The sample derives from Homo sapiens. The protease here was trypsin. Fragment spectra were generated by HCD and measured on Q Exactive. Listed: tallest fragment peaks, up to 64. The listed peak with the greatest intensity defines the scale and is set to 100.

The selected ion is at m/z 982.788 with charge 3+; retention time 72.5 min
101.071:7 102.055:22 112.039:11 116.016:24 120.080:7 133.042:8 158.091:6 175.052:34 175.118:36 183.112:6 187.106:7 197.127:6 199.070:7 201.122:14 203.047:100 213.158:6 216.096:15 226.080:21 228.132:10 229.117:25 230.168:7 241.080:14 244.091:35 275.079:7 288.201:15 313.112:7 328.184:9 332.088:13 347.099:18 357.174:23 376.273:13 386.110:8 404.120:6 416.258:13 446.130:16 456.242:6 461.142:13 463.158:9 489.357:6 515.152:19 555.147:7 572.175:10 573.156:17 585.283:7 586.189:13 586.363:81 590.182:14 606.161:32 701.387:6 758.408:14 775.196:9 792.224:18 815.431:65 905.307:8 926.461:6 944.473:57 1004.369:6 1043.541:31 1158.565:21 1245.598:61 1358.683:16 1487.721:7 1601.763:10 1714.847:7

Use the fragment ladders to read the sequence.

Converting the precursor at m/z 982.788 (3+) to neutral mass gives 2945.342 Da.

y fragments, read from the C-terminus, starting with one water and one proton (19.018):
y1 175.118: +156.100 = R
y2 288.201: +113.083 = L/I
y3 416.258: +128.057 = Q
y5 586.363: +170.105 = perhaps A + V, or G + L/I (order unknown)
y6 701.387: +115.024 = D
y7 758.408: +57.021 = G
y8 815.431: +57.023 = G
y9 944.473: +129.042 = E
y10 1043.541: +99.068 = V
y11 1158.565: +115.024 = D
y12 1245.598: +87.033 = S
y13 1358.683: +113.085 = L/I
y14 1487.721: +129.038 = E
y15 1601.763: +114.042 = N
y16 1714.847: +113.084 = L/I
Final y -> MH+: 1231.50 = a gap that this step does not resolve

b series, reading in from the N-terminus, initial value a proton (1.007):
b? 203.047: +202.040 = perhaps D + S (order unknown)
b? 332.088: +129.041 = E
b? 446.130: +114.042 = N
b? 606.161: +160.031 = C(+57.02)
b? 792.224: +186.063 = perhaps W, or A + D, or E + G (order unknown)
b? 905.307: +113.083 = L/I
b? 1004.369: +99.062 = V

Between the cleavages of b 1004.369 and y 1714.847, by the precursor mass: 228.14 = a gap that this step does not resolve

Putting the steps together: [202.040 Da]ENC(+57.02)[186.063 Da]LV[228.14 Da]LNELSDVEGGD[170.105 Da]QLR. This is not a full sequence. I and L are not distinguished.

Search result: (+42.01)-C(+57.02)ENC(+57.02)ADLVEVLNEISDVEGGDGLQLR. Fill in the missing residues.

(+42.01)-C(+57.02) weighs 202.041, for the gap of 202.040.
AD weighs 186.064, for the gap of 186.063.
EV weighs 228.111, for the gap of 228.14.
GL weighs 170.106, for the gap of 170.105.
Calculated mass 2945.338 Da; observed 2945.342 Da.

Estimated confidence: 99%
Assignments:
Imm-Q: 101.071
Imm-E: 102.055
Imm-C(cam): 133.042
y1-NH3: 158.091
a1: 175.052
y1: 175.118
int IS-H2O: 183.112
int IS: 201.122
b1: 203.047
int LV: 213.158
int EN-CO: 216.096
int EN-H2O: 226.080
int LN: 228.132
int DL: 229.117
int EN: 244.091
int NC(+57.02): 275.079
y2: 288.201
int DLV: 328.184
b2: 332.088
int C(+57.02)AD: 347.099
int LNE: 357.174
int ENC(+57.02)-H2O: 386.110
int ENC(+57.02): 404.120
y3: 416.258
b3: 446.130
int EVLN: 456.242
int NC(+57.02)AD: 461.142
y5: 586.363
b4: 606.161
y6: 701.387
y7: 758.408
b6-NH3: 775.196
b6: 792.224
y8: 815.431
b7: 905.307
y9-H2O: 926.461
y9: 944.473
b8: 1004.369
y10: 1043.541
y11: 1158.565
y12: 1245.598
y13: 1358.683
y14: 1487.721
y15: 1601.763
y16: 1714.847